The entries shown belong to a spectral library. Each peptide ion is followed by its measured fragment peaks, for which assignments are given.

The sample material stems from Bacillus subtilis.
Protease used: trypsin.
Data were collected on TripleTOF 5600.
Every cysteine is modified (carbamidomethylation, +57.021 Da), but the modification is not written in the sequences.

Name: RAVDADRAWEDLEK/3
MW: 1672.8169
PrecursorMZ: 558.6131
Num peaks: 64
84.043 270
84.077 729
86.095 454 imm. L/I
102.053 253
129.100 540
130.057 234
130.082 494
136.059 179
147.109 580
152.050 195
159.089 482 imm. W
167.114 161
183.117 258
186.121 161 y3-H2O++
211.114 345
240.125 235
258.139 235
258.162 172
276.160 218 y2
326.145 178
327.216 207 b3
370.253 230
392.702 201
425.213 505 b4-NH3
442.244 925 b4
442.264 172
480.229 162
507.273 219
513.273 179 b5
521.269 264 b9++
543.265 201
556.325 172
585.789 218 b10++
586.306 218
607.312 161
610.294 368 b6-H2O
611.273 190 b6-NH3
628.307 379 b6
628.339 293
634.302 178 b11-H2O++
634.795 265 b11-NH3++
643.293 999
643.318 781
645.329 241
645.363 200
658.282 196
658.310 230
699.856 281 b12++
729.356 167
750.361 190 y13-H2O++
750.399 166
764.379 192
767.402 247
772.377 161
810.448 172
821.390 195
836.321 282
838.418 218 b8-NH3
838.450 196
844.361 350
844.415 178
1058.470 236
1142.588 327
1268.592 161
Assignment confidence: 0.99

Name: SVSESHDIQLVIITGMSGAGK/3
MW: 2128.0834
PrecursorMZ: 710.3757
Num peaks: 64
84.040 211
84.078 320
86.092 999
89.056 145
102.051 174
120.079 146
129.098 261
136.053 145
136.068 174
159.109 232 a2
197.124 174
199.101 174
201.089 219
204.130 211 y2
215.091 140
215.139 248
216.089 174
225.095 261
237.112 175
253.085 203
257.126 145
258.093 240
272.131 140
275.164 262 y3
302.123 154
312.046 174
315.114 175
332.188 211 y4
338.142 182
340.119 319 int SHD
386.142 153
390.166 132
401.226 146
402.235 124
419.226 290 y5
423.156 203
469.182 174
482.245 124
497.240 124
544.326 248
550.255 269 y6
556.201 435
607.282 261 y7
641.314 256
669.281 145
708.312 174
708.340 290 y8
708.361 232
742.301 435 b7
779.356 153
797.341 378
821.444 203
855.376 161 b8
855.416 319
872.432 175
915.519 161
934.529 286
955.476 203
983.432 290 b9
983.483 348 b20-NH3++
1011.542 191
1096.525 232 b10
1096.567 261
1195.583 211 b11
Assignment confidence: 0.99